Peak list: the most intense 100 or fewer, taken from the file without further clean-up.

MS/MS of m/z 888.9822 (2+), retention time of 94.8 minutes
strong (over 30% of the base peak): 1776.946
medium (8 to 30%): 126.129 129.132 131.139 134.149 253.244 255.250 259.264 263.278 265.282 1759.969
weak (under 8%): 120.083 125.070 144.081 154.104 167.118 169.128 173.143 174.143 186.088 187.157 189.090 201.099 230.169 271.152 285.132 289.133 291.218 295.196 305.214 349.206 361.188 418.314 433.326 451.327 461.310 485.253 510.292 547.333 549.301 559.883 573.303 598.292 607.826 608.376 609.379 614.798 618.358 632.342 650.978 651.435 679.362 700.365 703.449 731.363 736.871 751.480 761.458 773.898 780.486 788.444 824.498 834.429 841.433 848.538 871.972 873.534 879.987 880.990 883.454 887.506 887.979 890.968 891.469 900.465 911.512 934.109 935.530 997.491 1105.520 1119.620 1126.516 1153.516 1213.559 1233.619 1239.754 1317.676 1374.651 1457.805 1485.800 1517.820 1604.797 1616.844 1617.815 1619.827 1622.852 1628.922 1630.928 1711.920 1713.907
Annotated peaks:
m/z 451.327: y1
m/z 651.435: y3
m/z 780.486: y4
m/z 461.310: b2
m/z 608.376: b3
m/z 997.491: b6
m/z 1126.516: b7
m/z 1213.559: b8
m/z 879.987: precursor-18^2+
m/z 1776.946: precursor
m/z 120.083: immonium F
m/z 305.214: cleaved tag
m/z 126.129: reporter
m/z 129.132: reporter
m/z 131.139: reporter
m/z 134.149: reporter
m/z 609.379: b3 13C
Assignment: [TMTpro]-GVFC[Carbamidomethyl]NDESIK[TMTpro] (confidence 60%) or anything else (confidence 40%)
Neutral mass: 1775.950 Da

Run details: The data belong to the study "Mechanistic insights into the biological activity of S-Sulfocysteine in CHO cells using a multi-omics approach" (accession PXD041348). Origin (species): Cricetulus griseus. Recorded for this sample: run type: fraction series; strain: CHO-K1 GS; material: cells; extract: tryptic peptides, high pH reversed-phase fraction; fraction: fraction 3. Peptides were produced with trypsin as the protease. The instrument was timsTOF Pro.